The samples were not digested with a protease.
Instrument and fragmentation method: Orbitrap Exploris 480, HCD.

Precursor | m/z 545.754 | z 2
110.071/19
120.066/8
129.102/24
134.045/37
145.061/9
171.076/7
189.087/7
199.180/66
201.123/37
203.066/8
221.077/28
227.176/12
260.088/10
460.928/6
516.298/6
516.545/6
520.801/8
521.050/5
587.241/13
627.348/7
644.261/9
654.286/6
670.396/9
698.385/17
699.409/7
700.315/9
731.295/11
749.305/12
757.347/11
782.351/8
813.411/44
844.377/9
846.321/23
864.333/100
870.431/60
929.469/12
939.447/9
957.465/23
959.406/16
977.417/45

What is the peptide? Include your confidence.
  IIDREADGSD - 99%

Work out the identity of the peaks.
134.05 y1+, 221.08 y2+, 749.31 y7+, 864.33 y8+, 977.42 y9+, 227.18 b2+, 627.35 b5+, 698.39 b6+, 813.41 b7+, 870.43 b8+, 957.47 b9+, 203.07 y2-H2O+, 260.09 y3-H2O+, 731.30 y7-H2O+, 846.32 y8-H2O+, 959.41 y9-H2O+, 939.45 b9-H2O+, 199.18 a2+, 929.47 a9+, 145.06 GS internal

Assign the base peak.
Ion: y8+. m/z: 864.333. Corresponds to the last 8 residues (DREADGSD), charge 1+.

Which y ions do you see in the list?
y1, y2, y7, y8 and y9.

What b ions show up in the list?
b2, b5, b6, b7, b8 and b9.

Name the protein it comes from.
Tubulin gamma-2 chain (TUBG2, Q9NRH3, Homo sapiens), residues 121 to 130 (shared; other genes: 1).